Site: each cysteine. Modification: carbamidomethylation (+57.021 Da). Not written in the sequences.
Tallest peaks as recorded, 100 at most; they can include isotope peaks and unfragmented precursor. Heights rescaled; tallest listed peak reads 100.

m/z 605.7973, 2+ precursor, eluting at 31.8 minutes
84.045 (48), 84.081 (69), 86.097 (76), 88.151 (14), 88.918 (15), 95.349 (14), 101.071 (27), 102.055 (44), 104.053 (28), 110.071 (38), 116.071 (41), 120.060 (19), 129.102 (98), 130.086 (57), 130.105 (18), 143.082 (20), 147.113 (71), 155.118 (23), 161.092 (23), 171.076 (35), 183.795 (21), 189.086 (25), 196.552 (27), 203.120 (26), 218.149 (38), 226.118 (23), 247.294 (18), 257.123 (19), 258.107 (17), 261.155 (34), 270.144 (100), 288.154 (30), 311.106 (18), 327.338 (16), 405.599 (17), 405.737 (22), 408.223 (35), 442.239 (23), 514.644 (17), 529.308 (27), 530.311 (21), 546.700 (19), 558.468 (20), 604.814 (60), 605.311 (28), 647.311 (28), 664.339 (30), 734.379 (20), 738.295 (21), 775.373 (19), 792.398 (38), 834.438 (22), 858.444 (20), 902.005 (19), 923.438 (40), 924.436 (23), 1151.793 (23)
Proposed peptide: STVMQQQFNK 99%
PTMs: none
Calculated monoisotopic mass: 1209.5812 Da
Bonds covered: 7 of 9
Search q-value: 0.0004
Protein match: Talin 1 (TLN1, A0A671YKR0)
Neutral mass: 1209.580 Da
Order not shown by the fragments: S1-T2
Labelled peaks: imm Q-NH3 (84.045) | imm K-NH3 (84.081) | imm Q (101.071) | imm M (104.053) | y1-H2O (129.102) | y1-NH3 (130.086) | y1-H2O iso1 (130.105) | y1 (147.113) | a2 (161.092) | b2-H2O (171.076) | b2 (189.086) | y2 (261.155) | b3-H2O (270.144) | b3 (288.154) | y3 (408.223) | y5-NH3 (647.311) | y5 (664.339) | y6-NH3 (775.373) | y6 (792.398) | y7 (923.438) | y7 iso1 (924.436)

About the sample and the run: Organism(s): Sparus aurata. Liver proteins extracted in urea/thiourea/CHAPS, cleaned up, SP3 digestion with Trypsin/LysC; 500 ng peptides on nanoLC (50 cm C18 EASY-Spray) coupled to Q Exactive, positive-mode DDA top-10 HCD, label-free. The proteins were cleaved with trypsin. Mass spectrometer: Q Exactive.